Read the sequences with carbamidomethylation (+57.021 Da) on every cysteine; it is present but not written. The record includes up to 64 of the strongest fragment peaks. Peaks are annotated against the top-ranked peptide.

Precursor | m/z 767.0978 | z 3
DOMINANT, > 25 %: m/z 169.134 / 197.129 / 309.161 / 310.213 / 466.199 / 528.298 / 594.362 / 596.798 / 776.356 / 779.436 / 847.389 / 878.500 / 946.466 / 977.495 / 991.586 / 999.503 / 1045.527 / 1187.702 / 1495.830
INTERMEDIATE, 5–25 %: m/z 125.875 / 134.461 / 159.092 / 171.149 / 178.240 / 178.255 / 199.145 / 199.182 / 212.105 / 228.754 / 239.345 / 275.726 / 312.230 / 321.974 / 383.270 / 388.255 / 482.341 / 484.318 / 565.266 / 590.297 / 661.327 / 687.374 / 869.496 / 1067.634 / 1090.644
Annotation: a2+ at 171.149; b2+ at 199.145; internal-IPV at 310.213; b3+ at 312.230; b4+ at 383.270; y3+ at 388.255; b5+ at 482.341; y4-NH3+ at 484.318; y10++ at 594.362; internal-PVLVDY at 687.374; y6+ at 779.436; y7+ at 878.500; y8+ at 991.586; b10+ at 999.503; y9+ at 1090.644; y10+ at 1187.702
Proposed sequence: VVIAVTDEDGIPVLVDYLIQK
How sure: 99%
Modifications: none | Source protein: TOG domain-containing protein (gcn-1, B3CJ34) | Species: Caenorhabditis elegans | Observed mass: 2298.272 Da | Residues whose order the peaks leave open: T6-G10, D16-L18, I19-K21

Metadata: Taxon: Caenorhabditis elegans. The proteins were cleaved with trypsin. Measured on Orbitrap Fusion Lumos (HCD).